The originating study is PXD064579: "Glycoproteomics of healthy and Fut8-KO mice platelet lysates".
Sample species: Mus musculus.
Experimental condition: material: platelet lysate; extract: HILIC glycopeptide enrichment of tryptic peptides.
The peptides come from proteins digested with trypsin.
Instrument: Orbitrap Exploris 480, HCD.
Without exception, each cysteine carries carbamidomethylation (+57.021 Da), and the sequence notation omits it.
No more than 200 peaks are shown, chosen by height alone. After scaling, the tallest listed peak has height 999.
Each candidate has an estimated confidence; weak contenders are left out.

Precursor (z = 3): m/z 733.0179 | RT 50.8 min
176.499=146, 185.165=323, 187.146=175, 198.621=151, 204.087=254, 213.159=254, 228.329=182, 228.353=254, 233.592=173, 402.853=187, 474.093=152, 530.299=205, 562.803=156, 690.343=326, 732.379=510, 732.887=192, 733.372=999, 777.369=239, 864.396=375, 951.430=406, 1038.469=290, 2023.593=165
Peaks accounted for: 185.165 = a2, 213.159 = b2, 530.299 = y4, 690.343 = y5, 777.369 = y6, 864.396 = y7, 951.430 = y8, 1038.469 = y9
Potential peptides:
- VLTLESNVDSTSSSSCQINR | 90%
Theoretical neutral mass: 2196.0328 Da; Mass error: -0.4 ppm; Explained intensity: 40%; Cleavages seen: 7 of 19; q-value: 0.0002; From protein: Striatin (Strn, O55106); Protein positions: 650-669; Organism: Mus musculus; Order taken from the database: V1-L2, T3-T11, Q17-R20